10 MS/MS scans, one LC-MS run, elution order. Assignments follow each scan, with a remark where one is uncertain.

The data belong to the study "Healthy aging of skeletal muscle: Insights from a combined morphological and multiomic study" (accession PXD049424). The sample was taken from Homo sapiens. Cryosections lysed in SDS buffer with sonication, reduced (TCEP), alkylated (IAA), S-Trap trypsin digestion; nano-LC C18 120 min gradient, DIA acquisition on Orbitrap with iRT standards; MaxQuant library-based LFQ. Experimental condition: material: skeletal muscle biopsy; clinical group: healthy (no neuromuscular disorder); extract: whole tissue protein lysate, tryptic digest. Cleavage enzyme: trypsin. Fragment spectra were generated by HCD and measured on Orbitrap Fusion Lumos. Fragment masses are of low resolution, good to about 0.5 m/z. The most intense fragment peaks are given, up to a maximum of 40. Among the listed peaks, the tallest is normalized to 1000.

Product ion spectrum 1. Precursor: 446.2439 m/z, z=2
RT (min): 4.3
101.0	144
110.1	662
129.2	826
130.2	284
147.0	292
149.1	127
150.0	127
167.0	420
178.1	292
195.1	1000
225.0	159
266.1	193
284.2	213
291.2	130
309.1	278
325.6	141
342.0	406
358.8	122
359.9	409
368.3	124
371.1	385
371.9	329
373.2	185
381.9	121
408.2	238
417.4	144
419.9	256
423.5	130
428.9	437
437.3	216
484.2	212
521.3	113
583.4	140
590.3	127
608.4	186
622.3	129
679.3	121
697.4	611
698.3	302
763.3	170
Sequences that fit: {"GHNVISHK": "confident"}
Theoretical neutral mass: 890.4722 Da
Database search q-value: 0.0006
Order taken from the database: G1-H2
Peak annotations:
101.0	144 n/a
110.1	662 immonium H
129.2	826 y1-H2O
130.2	284 n/a
147.0	292 y1
149.1	127 n/a
150.0	127 n/a
167.0	420 a2
178.1	292 n/a
195.1	1000 b2
225.0	159 n/a
266.1	193 y2-H2O
284.2	213 y2
291.2	130 b3-H2O
309.1	278 b3
325.6	141 n/a
342.0	406 n/a
358.8	122 n/a
359.9	409 n/a
368.3	124 n/a
371.1	385 y3
371.9	329 n/a
373.2	185 b7²⁺
381.9	121 n/a
408.2	238 b4
417.4	144 n/a
419.9	256 n/a
423.5	130 n/a
428.9	437 n/a
437.3	216 precursor-H2O²⁺
484.2	212 y4
521.3	113 b5
583.4	140 y5
590.3	127 b6-H2O
608.4	186 b6
622.3	129 n/a
679.3	121 y6-H2O
697.4	611 y6
698.3	302 y6 isotope
763.3	170 n/a

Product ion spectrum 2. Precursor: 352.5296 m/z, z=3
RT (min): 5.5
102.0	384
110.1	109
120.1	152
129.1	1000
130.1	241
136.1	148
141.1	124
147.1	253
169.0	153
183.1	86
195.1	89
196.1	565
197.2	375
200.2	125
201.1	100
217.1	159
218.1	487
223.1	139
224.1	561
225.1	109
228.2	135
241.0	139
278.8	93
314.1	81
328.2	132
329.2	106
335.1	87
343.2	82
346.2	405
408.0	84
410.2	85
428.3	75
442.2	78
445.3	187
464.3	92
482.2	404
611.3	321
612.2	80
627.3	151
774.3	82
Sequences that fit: {"QLEEE(-18.01)VKAK": "leaning", "QLEE(-18.01)EVKAK": "doubtful", "QLE(-18.01)EEVKAK": "doubtful"}
The doubt is over which residue is modified.
Peak annotations for the leading candidate:
102.0	384 n/a
110.1	109 n/a
120.1	152 n/a
129.1	1000 y1-H2O
130.1	241 n/a
136.1	148 n/a
141.1	124 n/a
147.1	253 y1
169.0	153 n/a
183.1	86 n/a
195.1	89 n/a
196.1	565 n/a
197.2	375 n/a
200.2	125 y2-H2O
201.1	100 n/a
217.1	159 n/a
218.1	487 y2
223.1	139 y4²⁺
224.1	561 b2-H2O
225.1	109 n/a
228.2	135 n/a
241.0	139 n/a
278.8	93 y5²⁺
314.1	81 n/a
328.2	132 y3-H2O
329.2	106 n/a
335.1	87 n/a
343.2	82 a3 or y6²⁺
346.2	405 y3
408.0	84 y7²⁺
410.2	85 n/a
428.3	75 y4-NH3
442.2	78 n/a
445.3	187 y4
464.3	92 y8²⁺
482.2	404 b4-H2O
611.3	321 b5
612.2	80 b5 isotope
627.3	151 n/a
774.3	82 n/a

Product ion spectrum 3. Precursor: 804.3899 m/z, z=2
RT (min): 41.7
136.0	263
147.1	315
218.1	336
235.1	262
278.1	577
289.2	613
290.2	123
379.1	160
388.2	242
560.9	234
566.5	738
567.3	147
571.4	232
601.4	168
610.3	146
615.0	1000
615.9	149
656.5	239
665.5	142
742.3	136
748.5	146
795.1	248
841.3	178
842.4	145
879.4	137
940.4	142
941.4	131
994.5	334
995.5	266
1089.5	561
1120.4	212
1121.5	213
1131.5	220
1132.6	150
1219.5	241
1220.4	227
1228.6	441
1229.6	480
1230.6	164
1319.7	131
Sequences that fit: {"YNTPHDMFNVVAAK with an M+1 precursor": "confident"}
Theoretical neutral mass: 1605.7610 Da
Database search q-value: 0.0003
Order taken from the database: Y1-N2
Peak annotations:
136.0	263 n/a
147.1	315 y1
218.1	336 y2
235.1	262 n/a
278.1	577 b2
289.2	613 y3
290.2	123 n/a
379.1	160 b3
388.2	242 y4
560.9	234 b9²⁺
566.5	738 y10²⁺
567.3	147 n/a
571.4	232 n/a
601.4	168 y6
610.3	146 b10²⁺
615.0	1000 y11²⁺
615.9	149 n/a
656.5	239 y12-H2O²⁺
665.5	142 y12²⁺
742.3	136 n/a
748.5	146 y7
795.1	248 precursor-H2O²⁺
841.3	178 b7-H2O
842.4	145 n/a
879.4	137 y8
940.4	142 n/a
941.4	131 n/a
994.5	334 y9
995.5	266 y9 isotope
1089.5	561 n/a
1120.4	212 b9
1121.5	213 n/a
1131.5	220 y10
1132.6	150 y10 isotope
1219.5	241 b10
1220.4	227 b10 isotope
1228.6	441 y11
1229.6	480 n/a
1230.6	164 n/a
1319.7	131 n/a

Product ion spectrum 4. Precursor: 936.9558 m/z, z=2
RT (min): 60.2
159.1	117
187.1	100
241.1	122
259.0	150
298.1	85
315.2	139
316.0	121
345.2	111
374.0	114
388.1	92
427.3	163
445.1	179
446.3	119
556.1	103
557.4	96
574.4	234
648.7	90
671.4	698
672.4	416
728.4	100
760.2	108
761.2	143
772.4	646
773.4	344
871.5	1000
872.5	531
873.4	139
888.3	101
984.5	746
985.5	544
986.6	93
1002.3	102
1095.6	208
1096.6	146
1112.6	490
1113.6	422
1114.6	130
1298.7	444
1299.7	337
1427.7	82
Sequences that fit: {"ADEEEWQIVTPQ(+0.98)TGLR": "leaning", "ADEEEWQIVTPQTGLR with an M+1 precursor": "doubtful"}
The extra dalton could be deamidation or an isotope peak.
Peak annotations for the leading candidate:
159.1	117 n/a
187.1	100 b2
241.1	122 n/a
259.0	150 n/a
298.1	85 b3-H2O
315.2	139 n/a
316.0	121 n/a
345.2	111 y3
374.0	114 n/a
388.1	92 n/a
427.3	163 n/a
445.1	179 b4
446.3	119 n/a
556.1	103 b5-H2O
557.4	96 n/a
574.4	234 n/a
648.7	90 n/a
671.4	698 n/a
672.4	416 n/a
728.4	100 n/a
760.2	108 b6
761.2	143 n/a
772.4	646 n/a
773.4	344 y7
871.5	1000 n/a
872.5	531 y8
873.4	139 y8 isotope
888.3	101 b7
984.5	746 n/a
985.5	544 y9
986.6	93 y9 isotope
1002.3	102 n/a
1095.6	208 y10-H2O
1096.6	146 n/a
1112.6	490 n/a
1113.6	422 y10
1114.6	130 y10 isotope
1298.7	444 b11
1299.7	337 y11
1427.7	82 b12

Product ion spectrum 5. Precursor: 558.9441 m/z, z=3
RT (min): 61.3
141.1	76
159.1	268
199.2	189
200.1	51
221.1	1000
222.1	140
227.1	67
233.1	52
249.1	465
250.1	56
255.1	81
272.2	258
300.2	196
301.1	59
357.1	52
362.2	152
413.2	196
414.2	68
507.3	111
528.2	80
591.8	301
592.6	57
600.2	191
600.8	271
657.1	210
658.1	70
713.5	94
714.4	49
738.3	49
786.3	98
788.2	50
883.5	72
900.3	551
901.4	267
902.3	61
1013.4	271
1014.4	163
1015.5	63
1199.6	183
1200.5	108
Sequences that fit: {"TFLIWINEEDHTR with an M+1 precursor": "leaning", "TFLIWIN(+0.98)EEDHTR": "doubtful"}
The extra dalton could be deamidation or an isotope peak.
Peak annotations for the leading candidate:
141.1	76 n/a
159.1	268 immonium W
199.2	189 n/a
200.1	51 n/a
221.1	1000 a2
222.1	140 n/a
227.1	67 n/a
233.1	52 n/a
249.1	465 b2
250.1	56 n/a
255.1	81 n/a
272.2	258 n/a
300.2	196 n/a
301.1	59 n/a
357.1	52 n/a
362.2	152 b3
413.2	196 y3
414.2	68 y3 isotope
507.3	111 y8²⁺
528.2	80 y4
591.8	301 n/a
592.6	57 n/a
600.2	191 y9²⁺
600.8	271 n/a
657.1	210 y10²⁺ or y5
658.1	70 n/a
713.5	94 y11²⁺
714.4	49 n/a
738.3	49 n/a
786.3	98 y6
788.2	50 n/a
883.5	72 n/a
900.3	551 y7
901.4	267 y7 isotope
902.3	61 n/a
1013.4	271 y8
1014.4	163 y8 isotope
1015.5	63 n/a
1199.6	183 y9
1200.5	108 y9 isotope

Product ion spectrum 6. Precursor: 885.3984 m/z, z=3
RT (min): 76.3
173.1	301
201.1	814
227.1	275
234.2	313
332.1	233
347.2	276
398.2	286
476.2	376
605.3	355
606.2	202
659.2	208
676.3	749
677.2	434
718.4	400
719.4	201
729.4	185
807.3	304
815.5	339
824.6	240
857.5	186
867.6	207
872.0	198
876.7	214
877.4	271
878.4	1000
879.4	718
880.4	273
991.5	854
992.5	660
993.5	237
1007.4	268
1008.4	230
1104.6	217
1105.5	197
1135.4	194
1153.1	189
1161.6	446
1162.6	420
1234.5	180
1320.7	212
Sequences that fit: not identified

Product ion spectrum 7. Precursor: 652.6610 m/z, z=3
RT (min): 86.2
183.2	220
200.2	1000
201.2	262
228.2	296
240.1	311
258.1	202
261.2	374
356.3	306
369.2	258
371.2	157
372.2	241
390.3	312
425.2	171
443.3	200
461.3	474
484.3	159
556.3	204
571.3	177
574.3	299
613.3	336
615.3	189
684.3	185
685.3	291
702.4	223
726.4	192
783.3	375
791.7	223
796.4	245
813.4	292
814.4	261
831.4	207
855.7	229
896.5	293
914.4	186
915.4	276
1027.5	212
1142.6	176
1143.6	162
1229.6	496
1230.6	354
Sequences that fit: none found

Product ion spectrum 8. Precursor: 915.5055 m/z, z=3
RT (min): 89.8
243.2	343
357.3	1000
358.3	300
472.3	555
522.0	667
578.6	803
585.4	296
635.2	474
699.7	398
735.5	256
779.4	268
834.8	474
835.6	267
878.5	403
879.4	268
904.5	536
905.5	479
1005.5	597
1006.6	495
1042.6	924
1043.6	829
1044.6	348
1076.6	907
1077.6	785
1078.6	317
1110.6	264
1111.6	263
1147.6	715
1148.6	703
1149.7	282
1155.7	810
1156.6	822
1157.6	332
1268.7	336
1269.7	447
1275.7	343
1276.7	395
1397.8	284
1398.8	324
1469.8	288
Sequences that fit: {"GIIRPGTAFELLEAQAATGYVIDPIK with an M+1 precursor": "doubtful"}
Peak annotations:
243.2	343 y2-NH3
357.3	1000 y3
358.3	300 y3 isotope
472.3	555 y4
522.0	667 b10²⁺
578.6	803 b11²⁺
585.4	296 y5
635.2	474 b12²⁺
699.7	398 b13²⁺
735.5	256 n/a
779.4	268 n/a
834.8	474 b16²⁺
835.6	267 n/a
878.5	403 n/a
879.4	268 n/a
904.5	536 y8
905.5	479 n/a
1005.5	597 y9
1006.6	495 n/a
1042.6	924 b10
1043.6	829 n/a
1044.6	348 n/a
1076.6	907 y10
1077.6	785 y10 isotope
1078.6	317 n/a
1110.6	264 n/a
1111.6	263 n/a
1147.6	715 y11
1148.6	703 n/a
1149.7	282 n/a
1155.7	810 b11
1156.6	822 n/a
1157.6	332 n/a
1268.7	336 b12
1269.7	447 n/a
1275.7	343 y12
1276.7	395 n/a
1397.8	284 b13
1398.8	324 n/a
1469.8	288 n/a

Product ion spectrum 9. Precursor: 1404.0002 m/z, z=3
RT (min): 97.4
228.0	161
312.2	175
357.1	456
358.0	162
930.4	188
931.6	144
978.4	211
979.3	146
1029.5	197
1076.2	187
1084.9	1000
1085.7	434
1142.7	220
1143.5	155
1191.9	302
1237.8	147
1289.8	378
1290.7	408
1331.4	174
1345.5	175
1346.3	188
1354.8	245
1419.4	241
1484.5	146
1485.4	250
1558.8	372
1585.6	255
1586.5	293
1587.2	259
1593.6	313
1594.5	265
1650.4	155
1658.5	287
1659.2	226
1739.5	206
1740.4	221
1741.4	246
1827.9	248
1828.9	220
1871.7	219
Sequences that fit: {"LNEIDFYEAFMEEPVTIPDKPNSEEEIVNFVEEHR with an M+1 precursor": "tentative", "LNEIDFYEAFMEEPVTIPDKPN(+0.98)SEEEIVNFVEEHR": "tentative"}
The extra dalton could be deamidation or an isotope peak.
Peak annotations for the leading candidate:
228.0	161 b2
312.2	175 y2
357.1	456 b3
358.0	162 n/a
930.4	188 y7
931.6	144 n/a
978.4	211 y16²⁺
979.3	146 n/a
1029.5	197 y8
1076.2	187 n/a
1084.9	1000 y18²⁺
1085.7	434 n/a
1142.7	220 y9
1143.5	155 y9 isotope
1191.9	302 y20²⁺ or b20²⁺
1237.8	147 n/a
1289.8	378 y22²⁺
1290.7	408 n/a
1331.4	174 n/a
1345.5	175 n/a
1346.3	188 n/a
1354.8	245 n/a
1419.4	241 n/a
1484.5	146 y25²⁺
1485.4	250 n/a
1558.8	372 n/a
1585.6	255 n/a
1586.5	293 n/a
1587.2	259 n/a
1593.6	313 y27²⁺
1594.5	265 n/a
1650.4	155 n/a
1658.5	287 n/a
1659.2	226 n/a
1739.5	206 y29²⁺
1740.4	221 n/a
1741.4	246 n/a
1827.9	248 y15 or b15
1828.9	220 n/a
1871.7	219 n/a

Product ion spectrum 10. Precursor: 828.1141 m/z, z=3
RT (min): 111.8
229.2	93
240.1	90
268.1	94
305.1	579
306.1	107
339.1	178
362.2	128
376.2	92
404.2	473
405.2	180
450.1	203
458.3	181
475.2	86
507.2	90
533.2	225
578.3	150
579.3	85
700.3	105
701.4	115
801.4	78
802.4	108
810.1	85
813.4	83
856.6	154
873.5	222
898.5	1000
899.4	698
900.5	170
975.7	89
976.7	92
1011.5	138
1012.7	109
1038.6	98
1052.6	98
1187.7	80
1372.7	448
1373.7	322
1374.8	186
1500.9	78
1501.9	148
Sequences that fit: {"(+27.99)-LYVEPAAPLGAPTYIPTLEPVSR": "fairly confident"}
Theoretical neutral mass: 2481.3155 Da
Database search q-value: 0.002
Order taken from the database: L1-Y2, P5-A6, A7-L9, G10-A11, P12-Y14, L18-E19, P20-R23
Peak annotations:
229.2	93 n/a
240.1	90 n/a
268.1	94 n/a
305.1	579 b2
306.1	107 n/a
339.1	178 n/a
362.2	128 n/a
376.2	92 a3
404.2	473 b3
405.2	180 b3 isotope
450.1	203 n/a
458.3	181 y4
475.2	86 n/a
507.2	90 n/a
533.2	225 b4
578.3	150 n/a
579.3	85 n/a
700.3	105 y6
701.4	115 b6
801.4	78 y7
802.4	108 n/a
810.1	85 n/a
813.4	83 n/a
856.6	154 n/a
873.5	222 n/a
898.5	1000 y8
899.4	698 y8 isotope
900.5	170 n/a
975.7	89 y19²⁺
976.7	92 n/a
1011.5	138 y9
1012.7	109 y9 isotope
1038.6	98 n/a
1052.6	98 b20-H2O²⁺
1187.7	80 n/a
1372.7	448 y12
1373.7	322 y12 isotope
1374.8	186 n/a
1500.9	78 y14
1501.9	148 n/a